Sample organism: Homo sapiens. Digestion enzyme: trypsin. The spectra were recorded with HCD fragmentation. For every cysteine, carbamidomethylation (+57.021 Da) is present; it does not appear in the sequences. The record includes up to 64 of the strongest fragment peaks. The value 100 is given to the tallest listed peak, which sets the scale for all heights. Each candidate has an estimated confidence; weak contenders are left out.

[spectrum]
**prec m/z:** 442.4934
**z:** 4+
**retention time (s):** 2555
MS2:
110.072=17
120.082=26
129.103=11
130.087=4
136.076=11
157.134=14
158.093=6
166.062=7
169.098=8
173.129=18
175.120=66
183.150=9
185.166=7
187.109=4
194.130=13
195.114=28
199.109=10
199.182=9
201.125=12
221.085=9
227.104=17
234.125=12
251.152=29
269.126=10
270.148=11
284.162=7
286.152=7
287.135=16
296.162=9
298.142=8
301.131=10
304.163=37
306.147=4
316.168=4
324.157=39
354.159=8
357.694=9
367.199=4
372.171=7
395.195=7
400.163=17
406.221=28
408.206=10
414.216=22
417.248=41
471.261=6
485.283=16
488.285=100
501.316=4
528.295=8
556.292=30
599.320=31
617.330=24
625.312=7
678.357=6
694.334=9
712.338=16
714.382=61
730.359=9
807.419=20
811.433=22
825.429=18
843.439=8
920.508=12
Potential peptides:
  IHYAASSLIPPEAIER, near certain
Mods: none; Calculated monoisotopic mass: 1765.9363 Da; Error: +4.6 ppm; Explained intensity: 74%; Cleavages seen: 12 of 15; Residues whose order the peaks leave open: I1-H2
What each peak is:
  110.07 H immonium
  136.08 Y immonium
  158.09 y1-NH3
  173.13 SL-CO internal
  175.12 y1
  195.11 PP internal
  199.11 PE-CO internal
  201.13 SL internal
  227.10 PE internal
  234.13 b4-H2O^2
  251.15 b2
  286.15 y2-H2O
  287.14 y2-NH3
  298.14 PEA internal
  301.13 HY internal
  304.16 y2
  306.15 YAA internal
  324.16 PPE internal
  357.69 y6^2
  372.17 HYA internal
  395.20 PPEA internal
  406.22 y7^2
  414.22 b3
  417.25 y3
  471.26 y4-NH3
  488.29 y4
  528.30 a5
  556.29 b5
  599.32 y5-H2O
  617.33 y5
  625.31 b6-H2O
  714.38 y6
  730.36 b7
  811.43 y7
  825.43 b8-H2O
  843.44 b8